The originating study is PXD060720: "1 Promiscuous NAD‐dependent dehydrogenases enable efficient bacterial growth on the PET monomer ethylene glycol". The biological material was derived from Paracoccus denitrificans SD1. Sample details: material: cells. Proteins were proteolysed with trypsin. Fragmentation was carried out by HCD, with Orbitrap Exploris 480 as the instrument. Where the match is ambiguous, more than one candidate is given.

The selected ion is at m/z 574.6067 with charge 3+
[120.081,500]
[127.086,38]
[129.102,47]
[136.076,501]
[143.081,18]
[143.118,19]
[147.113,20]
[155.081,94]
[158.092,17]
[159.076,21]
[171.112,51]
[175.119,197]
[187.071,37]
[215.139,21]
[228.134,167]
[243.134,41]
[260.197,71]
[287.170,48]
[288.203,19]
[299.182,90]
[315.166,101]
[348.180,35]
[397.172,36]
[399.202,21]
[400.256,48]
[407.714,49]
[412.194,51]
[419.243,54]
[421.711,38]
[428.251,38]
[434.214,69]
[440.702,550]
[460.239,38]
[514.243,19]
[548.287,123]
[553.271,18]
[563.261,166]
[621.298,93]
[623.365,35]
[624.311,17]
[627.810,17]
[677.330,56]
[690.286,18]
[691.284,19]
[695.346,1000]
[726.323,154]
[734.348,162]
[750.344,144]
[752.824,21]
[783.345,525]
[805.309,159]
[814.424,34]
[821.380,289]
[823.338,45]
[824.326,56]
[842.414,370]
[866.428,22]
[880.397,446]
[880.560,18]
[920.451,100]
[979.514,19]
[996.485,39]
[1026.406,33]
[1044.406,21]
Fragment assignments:
- y1, 175.119
- y3, 434.214
- y4, 563.261
- y5, 726.323
- y6, 783.345
- y7, 880.397
- y7++, 440.702
- b2, 143.081
- b3, 299.182
- b7, 695.346
- b7++, 348.180
- b8, 842.414
- b8++, 421.711
- b10, 996.485
- y1-NH3, 158.092
- b7-H2O, 677.330
- a8, 814.424
- int(PG-CO), 127.086
- int(PG), 155.081
- int(PPSD), 397.172
- immonium F, 120.081
- immonium Y, 136.076
Call: AARPPSDFPGYEQMR (confidence 0.99)
Calculated monoisotopic mass: 1720.7991 Da | Precursor error: -0.5 ppm | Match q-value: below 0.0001 | Source protein: CDP-glycerol:poly(Glycerophosphate) glycerophosphotransferase (Pden_5027, A1BC43) | Location: 389-403 | Protein's organism: Paracoccus denitrificans | Observed mass: 1720.798 Da | Order not fixed by the main ion series: P4-D7, Q13-M14